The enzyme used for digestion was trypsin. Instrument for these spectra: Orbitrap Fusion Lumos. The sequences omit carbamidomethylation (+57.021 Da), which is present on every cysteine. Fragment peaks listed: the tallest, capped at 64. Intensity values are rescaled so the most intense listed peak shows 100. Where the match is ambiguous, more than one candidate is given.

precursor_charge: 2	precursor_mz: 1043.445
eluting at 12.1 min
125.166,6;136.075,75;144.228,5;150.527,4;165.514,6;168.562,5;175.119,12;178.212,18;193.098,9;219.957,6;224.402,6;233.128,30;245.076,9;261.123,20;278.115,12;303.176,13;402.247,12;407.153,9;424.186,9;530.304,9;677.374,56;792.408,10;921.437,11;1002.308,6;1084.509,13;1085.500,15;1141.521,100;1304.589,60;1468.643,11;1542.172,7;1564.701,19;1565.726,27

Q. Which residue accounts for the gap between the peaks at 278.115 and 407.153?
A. The residue matching the gap of 129.038 is glutamate (E), residue mass 129.043.

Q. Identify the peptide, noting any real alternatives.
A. GGYEDPYYGYEDFQVGAR
Estimated confidence: 0.99

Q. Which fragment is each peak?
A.
m/z 1141.521: y10
m/z 136.075: immonium Y
m/z 1304.589: y11
m/z 677.374: y6
m/z 233.128: int PY-CO
m/z 261.123: int PY
m/z 1564.701: y13
m/z 303.176: y3
m/z 1084.509: y9
m/z 175.119: y1
m/z 278.115: b3
m/z 402.247: y4
m/z 921.437: y8
m/z 792.408: y7
m/z 424.186: int PYY
m/z 407.153: b4
m/z 245.076: int ED
m/z 530.304: y5

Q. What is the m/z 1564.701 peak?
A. Ion y13 is the peak at m/z 1564.701: the last 13 residues (PYYGYEDFQVGAR), charge 1+.

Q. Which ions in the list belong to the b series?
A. b3 and b4.